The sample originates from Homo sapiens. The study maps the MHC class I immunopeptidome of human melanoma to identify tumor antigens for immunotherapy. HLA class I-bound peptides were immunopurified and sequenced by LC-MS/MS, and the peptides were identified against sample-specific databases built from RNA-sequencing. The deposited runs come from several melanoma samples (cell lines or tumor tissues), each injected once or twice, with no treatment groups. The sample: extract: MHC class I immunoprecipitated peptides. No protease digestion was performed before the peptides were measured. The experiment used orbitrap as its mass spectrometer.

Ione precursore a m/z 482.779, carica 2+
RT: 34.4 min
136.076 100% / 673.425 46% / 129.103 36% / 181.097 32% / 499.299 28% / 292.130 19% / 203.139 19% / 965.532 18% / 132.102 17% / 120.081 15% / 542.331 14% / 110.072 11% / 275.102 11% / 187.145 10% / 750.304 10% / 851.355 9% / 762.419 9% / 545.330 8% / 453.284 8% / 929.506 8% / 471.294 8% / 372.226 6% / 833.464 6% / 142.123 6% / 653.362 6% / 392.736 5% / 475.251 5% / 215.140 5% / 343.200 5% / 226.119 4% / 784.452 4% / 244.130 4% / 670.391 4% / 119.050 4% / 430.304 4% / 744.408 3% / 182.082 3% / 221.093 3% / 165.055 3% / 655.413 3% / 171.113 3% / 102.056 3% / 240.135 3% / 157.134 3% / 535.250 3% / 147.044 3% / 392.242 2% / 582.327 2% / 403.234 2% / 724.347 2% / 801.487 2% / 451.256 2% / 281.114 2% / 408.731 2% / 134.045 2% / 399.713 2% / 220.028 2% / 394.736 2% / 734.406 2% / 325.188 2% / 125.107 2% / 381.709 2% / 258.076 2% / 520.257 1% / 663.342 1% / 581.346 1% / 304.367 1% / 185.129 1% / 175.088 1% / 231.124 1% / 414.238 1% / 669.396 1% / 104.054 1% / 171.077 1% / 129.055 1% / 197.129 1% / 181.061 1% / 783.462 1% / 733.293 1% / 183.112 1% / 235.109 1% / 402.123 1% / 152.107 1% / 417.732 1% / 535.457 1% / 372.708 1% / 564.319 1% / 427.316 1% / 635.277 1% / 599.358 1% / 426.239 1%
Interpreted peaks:
* 136.076 = immonium Y
* 673.425 = y6
* 292.130 = b2
* 203.139 = y2
* 132.102 = y1
* 275.102 = b2-NH3
* 762.419 = b6
* 545.330 = y5
* 471.294 = KDKV internal
* 372.226 = KDK internal
* 833.464 = b7
* 392.736 = y7-NH3²⁺
* 343.200 = DKV internal
* 784.452 = y7-NH3
* 244.130 = KD internal
* 430.304 = y4
* 744.408 = b6-H2O
* 655.413 = y6-H2O
* 171.113 = VA internal
* 535.250 = b4
* 392.242 = y7-H2O²⁺
* 801.487 = y7
* 381.709 = b6²⁺
* 663.342 = b5
* 185.129 = y2-H2O
* 414.238 = DKVA internal
* 783.462 = y7-H2O
* 372.708 = b6-H2O²⁺
Best match: YQKDKVAL
Posterior probability: 0.99
Molecular formula: C44H73N11O13
Intensity explained: 49%
Protein's organism: Homo sapiens
Measured neutral mass: 963.543 Da
Stretches of unproven order: none